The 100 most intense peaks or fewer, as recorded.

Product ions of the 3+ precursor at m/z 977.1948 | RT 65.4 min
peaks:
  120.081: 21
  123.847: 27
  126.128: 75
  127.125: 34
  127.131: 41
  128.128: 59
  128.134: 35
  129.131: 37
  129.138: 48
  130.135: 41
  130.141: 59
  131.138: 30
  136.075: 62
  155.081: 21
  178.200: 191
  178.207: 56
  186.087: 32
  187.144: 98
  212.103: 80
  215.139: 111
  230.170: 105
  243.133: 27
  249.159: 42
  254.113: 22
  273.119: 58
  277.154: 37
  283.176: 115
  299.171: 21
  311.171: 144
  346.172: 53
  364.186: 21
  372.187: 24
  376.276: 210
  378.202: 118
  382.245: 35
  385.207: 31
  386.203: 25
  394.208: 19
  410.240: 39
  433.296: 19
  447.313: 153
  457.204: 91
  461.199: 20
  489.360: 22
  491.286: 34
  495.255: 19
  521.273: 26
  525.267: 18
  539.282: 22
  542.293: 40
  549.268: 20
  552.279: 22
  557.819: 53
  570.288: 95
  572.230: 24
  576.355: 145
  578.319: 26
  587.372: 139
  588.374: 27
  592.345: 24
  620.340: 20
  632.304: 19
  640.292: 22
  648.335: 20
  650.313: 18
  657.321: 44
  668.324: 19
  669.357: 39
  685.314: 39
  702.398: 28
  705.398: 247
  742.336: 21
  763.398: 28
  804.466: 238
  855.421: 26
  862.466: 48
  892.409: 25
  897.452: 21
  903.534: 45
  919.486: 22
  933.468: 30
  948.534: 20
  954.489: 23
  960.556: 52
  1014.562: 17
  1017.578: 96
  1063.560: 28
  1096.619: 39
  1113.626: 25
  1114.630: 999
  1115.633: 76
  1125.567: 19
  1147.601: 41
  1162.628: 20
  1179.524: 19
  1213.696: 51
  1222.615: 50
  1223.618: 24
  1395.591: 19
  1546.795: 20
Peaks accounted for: 376.276 y_1 +K(tmt) | 447.313 y_2 +A | 576.355 y_3 +E | 705.398 y_4 +E | 804.466 y_5 +V | 903.534 y_6 +V | 960.556 y_7 +G | 1017.578 y_8 +G | 1114.630 y_9 +P | 557.819 y_9++ | 1213.696 y_10 +V | 215.139 b_2 +TI | 378.202 b_3 +Y | 491.286 b_4 +I | 578.319 b_5 +S | 763.398 b_7 +GQ | 862.466 b_8 +V | 919.486 b_9 +G | 1147.601 b_11 +LD | 1096.619 y_9-H2O | 1014.562 b_10-H2O | 187.144 a_2 | 155.081 int(PG) | 186.087 int(GQ) | 212.103 int(PGG) | 249.159 int(IY-CO) | 273.119 int(SGQ) | 277.154 int(IY) | 299.171 int(GQL) | 311.171 int(VPGG) | 364.186 int(YIS) | 372.187 int(SGQV) | 385.207 int(VGLD) | 386.203 int(ISGQ) | 410.240 int(PGGVV) | 457.204 int(PSSGQ) | 539.282 int(PGGVVE) | 570.288 int(PSSGQL) | 136.075 immonium Y | 230.170 whole tag | 126.128 reporter | 127.125 reporter | 127.131 reporter | 128.128 reporter | 128.134 reporter | 129.131 reporter | 129.138 reporter | 130.135 reporter | 130.141 reporter | 131.138 reporter | 1115.633 y_9 M+1
Suggested sequence: TIYISGQVGLDPSSGQLVPGGVVEEAK(tmt)
Posterior probability: 0.99
Precursor mass error: -0.7 ppm | Cleavages seen: 18 of 26 | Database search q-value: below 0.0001 | From protein: 2-iminobutanoate/2-iminopropanoate deaminase (Rida, P52760) | Position in protein: 30-56

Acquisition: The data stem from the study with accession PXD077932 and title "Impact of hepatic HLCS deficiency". The sample analysed here came from Mus musculus. The sample: run type: fraction series; material: liver; genotype: Hlcs floxed; time: 24 h fasted; tmt mix: eGFP-injected control and iCre-injected Hlcs liver knockout; fraction: 23. Enzymatic digestion was performed using trypsin. Peptides were fragmented with HCD and the spectra were recorded on Orbitrap Fusion Lumos.